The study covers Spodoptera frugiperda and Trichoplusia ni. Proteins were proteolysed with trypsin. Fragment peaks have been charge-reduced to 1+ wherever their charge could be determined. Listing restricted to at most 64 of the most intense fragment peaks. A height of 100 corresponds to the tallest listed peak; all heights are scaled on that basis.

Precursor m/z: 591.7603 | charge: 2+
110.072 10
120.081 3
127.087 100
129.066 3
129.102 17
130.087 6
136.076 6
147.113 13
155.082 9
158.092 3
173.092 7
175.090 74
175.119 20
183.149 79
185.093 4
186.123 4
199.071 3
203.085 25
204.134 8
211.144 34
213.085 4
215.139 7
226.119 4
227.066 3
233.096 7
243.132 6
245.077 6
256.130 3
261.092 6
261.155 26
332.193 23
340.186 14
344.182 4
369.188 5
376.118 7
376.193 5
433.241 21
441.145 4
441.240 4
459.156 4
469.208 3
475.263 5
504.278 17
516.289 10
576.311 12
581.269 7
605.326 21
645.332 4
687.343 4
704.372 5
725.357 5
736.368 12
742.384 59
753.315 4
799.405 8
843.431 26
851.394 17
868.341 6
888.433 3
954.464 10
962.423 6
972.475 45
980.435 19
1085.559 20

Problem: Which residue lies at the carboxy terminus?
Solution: Lysine [K].

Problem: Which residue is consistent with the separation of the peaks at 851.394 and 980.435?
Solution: The spacing comes out at 129.041. That corresponds to glutamate (E), residue mass 129.043.

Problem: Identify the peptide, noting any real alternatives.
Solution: AMEDMTATAGGK
Conf.: 99%

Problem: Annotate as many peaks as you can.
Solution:
m/z 147.113: y1
m/z 204.134: y2
m/z 261.155: y3
m/z 332.193: y4
m/z 433.241: y5
m/z 504.278: y6
m/z 605.326: y7
m/z 736.368: y8
m/z 851.394: y9
m/z 980.435: y10
m/z 203.085: b2
m/z 129.102: y1-H2O
m/z 130.087: y1-NH3
m/z 186.123: y2-H2O
m/z 962.423: y10-H2O
m/z 175.090: a2
m/z 376.118: int MED

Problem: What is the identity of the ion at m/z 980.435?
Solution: The peak at m/z 980.435 is the ion y10, which here means the last 10 residues (EDMTATAGGK), charge 1+.

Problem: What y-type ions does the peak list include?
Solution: y1, y2, y3, y4, y5, y6, y7, y8, y9 and y10.